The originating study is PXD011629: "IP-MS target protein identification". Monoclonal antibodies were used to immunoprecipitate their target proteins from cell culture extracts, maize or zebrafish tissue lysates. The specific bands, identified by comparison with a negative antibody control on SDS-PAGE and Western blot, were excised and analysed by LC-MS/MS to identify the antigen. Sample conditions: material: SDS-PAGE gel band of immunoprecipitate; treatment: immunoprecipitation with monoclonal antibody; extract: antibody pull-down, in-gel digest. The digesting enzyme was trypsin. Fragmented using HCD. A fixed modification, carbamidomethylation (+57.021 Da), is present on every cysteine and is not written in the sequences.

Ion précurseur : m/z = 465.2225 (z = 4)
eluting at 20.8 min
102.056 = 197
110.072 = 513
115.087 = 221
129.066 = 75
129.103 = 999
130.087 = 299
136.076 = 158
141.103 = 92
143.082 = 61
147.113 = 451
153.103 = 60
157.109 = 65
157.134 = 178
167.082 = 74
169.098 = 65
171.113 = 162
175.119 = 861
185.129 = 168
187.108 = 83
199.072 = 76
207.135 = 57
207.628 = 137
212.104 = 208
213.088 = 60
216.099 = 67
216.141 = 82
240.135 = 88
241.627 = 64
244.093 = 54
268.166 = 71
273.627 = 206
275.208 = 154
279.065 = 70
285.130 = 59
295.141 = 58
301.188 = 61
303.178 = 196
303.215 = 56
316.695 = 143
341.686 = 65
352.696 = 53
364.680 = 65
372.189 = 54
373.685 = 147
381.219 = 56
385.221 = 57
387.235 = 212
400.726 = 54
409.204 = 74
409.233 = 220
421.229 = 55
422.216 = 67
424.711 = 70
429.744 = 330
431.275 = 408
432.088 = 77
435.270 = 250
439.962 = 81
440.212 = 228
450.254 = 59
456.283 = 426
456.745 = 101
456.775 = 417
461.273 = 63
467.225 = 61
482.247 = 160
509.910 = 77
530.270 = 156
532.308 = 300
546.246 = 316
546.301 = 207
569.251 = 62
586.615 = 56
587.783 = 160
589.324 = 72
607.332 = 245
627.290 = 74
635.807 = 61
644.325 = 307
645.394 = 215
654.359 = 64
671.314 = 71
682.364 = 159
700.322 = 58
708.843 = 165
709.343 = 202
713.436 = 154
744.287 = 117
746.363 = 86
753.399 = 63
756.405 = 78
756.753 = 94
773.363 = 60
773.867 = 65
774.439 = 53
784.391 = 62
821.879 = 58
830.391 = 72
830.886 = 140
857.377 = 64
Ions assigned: 102.056 [Imm-E], 129.103 [y1-H2O], 130.087 [y1-NH3], 147.113 [y1], 171.113 [a2], 207.628 [y3-NH3^2], 216.141 [y3^2], 295.141 [b3-H2O], 303.215 [y2], 431.275 [y3], 439.962 [y14^4], 530.270 [y8^2], 546.301 [y4], 587.783 [y9^2], 635.807 [y10-NH3^2], 644.325 [y10^2], 708.843 [y11^2], 709.343 [y11^2+i], 773.363 [y12^2], 773.867 [y12^2+i], 821.879 [y13-NH3^2], 830.391 [y13^2], 830.886 [y13^2+i]
Peptide: TPNEEIDRQNDDQRK (confident)
Mods: none
Elemental formula: C73H120N26O31
Calculated monoisotopic mass: 1856.8613 Da
Precursor error: -0.2 ppm
Matched intensity: 31%
Bond coverage: 11 of 14
From protein: Dedicator of cytokinesis protein 7 (DOCK7, Q96N67)
Position in protein: 214-228
Species: Homo sapiens